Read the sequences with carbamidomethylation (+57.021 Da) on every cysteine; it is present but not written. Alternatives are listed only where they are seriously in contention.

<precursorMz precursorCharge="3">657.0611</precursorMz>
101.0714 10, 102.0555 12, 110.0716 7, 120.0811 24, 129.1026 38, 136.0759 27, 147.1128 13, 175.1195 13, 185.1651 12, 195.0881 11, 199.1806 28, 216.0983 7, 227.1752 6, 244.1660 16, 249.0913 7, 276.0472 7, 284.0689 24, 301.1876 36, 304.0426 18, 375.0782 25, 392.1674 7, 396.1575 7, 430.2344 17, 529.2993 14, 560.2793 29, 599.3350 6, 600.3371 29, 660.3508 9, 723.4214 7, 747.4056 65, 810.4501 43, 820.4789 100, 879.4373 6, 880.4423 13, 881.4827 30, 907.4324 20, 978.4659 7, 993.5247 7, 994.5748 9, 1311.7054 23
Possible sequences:
* LVQLNKPASVVPAQVHIR (low, 60%)
Observed mass: 1968.161 Da
Interpreted peaks:
mz,ion
820.4789,y7
175.1195,y1
185.1651,a2
101.0714,immonium Q
110.0716,immonium H
723.4214,y6

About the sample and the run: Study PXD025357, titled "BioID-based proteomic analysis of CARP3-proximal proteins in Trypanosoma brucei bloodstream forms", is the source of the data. Taxonomy: Trypanosoma brucei. Protease for the digest: trypsin. MS/MS acquired on Q Exactive. Charge deconvolution was applied to those fragments whose charge was readable.